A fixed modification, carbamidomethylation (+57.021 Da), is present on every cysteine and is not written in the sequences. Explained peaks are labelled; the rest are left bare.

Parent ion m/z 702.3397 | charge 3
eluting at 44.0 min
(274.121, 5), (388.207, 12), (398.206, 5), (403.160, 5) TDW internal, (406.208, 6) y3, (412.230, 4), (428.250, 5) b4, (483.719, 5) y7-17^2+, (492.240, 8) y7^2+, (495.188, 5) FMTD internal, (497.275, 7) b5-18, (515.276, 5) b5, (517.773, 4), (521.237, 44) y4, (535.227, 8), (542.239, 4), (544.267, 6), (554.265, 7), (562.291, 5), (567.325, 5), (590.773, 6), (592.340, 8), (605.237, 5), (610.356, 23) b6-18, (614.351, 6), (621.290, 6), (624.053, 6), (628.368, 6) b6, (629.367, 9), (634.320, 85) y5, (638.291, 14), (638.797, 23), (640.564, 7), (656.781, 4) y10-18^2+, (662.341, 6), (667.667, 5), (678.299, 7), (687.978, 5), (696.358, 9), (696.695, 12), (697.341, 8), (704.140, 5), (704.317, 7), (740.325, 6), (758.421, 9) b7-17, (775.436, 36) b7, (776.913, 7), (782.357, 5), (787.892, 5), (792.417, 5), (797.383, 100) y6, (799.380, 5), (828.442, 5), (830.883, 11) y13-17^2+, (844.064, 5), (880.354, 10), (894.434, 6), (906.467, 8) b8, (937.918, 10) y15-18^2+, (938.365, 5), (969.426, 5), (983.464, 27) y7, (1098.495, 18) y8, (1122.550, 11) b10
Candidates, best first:
* IVNTSLFMTDWYIDQMK (99%)
Mass error: -1.7 ppm
Share of listed intensity explained: 61%
Bond coverage: 11 of 16
Stretches of unproven order: I1-T4, Q15-K17

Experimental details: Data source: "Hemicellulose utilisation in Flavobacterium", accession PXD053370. Origin (species): Flavobacterium sp. F52. Conditions of this sample: material: whole cells; medium: minimal A medium with glucose. enzyme=trypsin. The experiment used Orbitrap Fusion as its mass spectrometer.